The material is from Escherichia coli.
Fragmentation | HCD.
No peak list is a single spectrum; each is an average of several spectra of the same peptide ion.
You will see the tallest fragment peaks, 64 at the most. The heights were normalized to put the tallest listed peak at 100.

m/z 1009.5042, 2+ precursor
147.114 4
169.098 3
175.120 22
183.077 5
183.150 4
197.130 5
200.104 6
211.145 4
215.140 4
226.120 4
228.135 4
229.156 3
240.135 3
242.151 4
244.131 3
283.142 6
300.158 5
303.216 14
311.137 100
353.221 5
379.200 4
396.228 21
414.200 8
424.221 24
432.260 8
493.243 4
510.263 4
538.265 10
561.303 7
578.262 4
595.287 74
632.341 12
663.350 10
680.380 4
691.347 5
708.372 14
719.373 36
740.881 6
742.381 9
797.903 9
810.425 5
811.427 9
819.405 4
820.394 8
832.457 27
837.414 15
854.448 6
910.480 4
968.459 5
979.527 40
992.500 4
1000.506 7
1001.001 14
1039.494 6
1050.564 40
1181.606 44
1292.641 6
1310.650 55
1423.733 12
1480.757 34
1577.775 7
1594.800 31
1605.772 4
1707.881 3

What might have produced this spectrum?
Q(-17.03)AQINGLEMAFLSAEEKR
How sure: firm

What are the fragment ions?
175.120 -> y1, 183.077 -> b2, 200.104 -> int. AQ, 228.135 -> int. IN, 242.151 -> int. QI, 283.142 -> a3, 300.158 -> int. GLE, 303.216 -> y2, 311.137 -> b3, 396.228 -> a4, 414.200 -> int. NGLE, 424.221 -> b4, 432.260 -> y3, 510.263 -> a5, 538.265 -> b5, 561.303 -> y4, 578.262 -> b6-NH3, 595.287 -> b6, 632.341 -> y5, 680.380 -> a7, 691.347 -> b7-NH3, 708.372 -> b7, 719.373 -> y6, 740.881 -> y13^2+, 797.903 -> y14^2+, 819.405 -> b8-H2O, 820.394 -> b8-NH3, 832.457 -> y7, 837.414 -> b8, 854.448 -> y15^2+, 968.459 -> b9, 979.527 -> y8, 1000.506 -> parent-H2O^2+, 1001.001 -> parent-NH3^2+, 1039.494 -> b10, 1050.564 -> y9, 1181.606 -> y10, 1292.641 -> y11-H2O, 1310.650 -> y11, 1423.733 -> y12, 1480.757 -> y13, 1577.775 -> y14-NH3, 1594.800 -> y14, 1707.881 -> y15

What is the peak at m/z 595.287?
That peak, m/z 595.287, is b6: the first 6 residues (QAQING), charge 1+.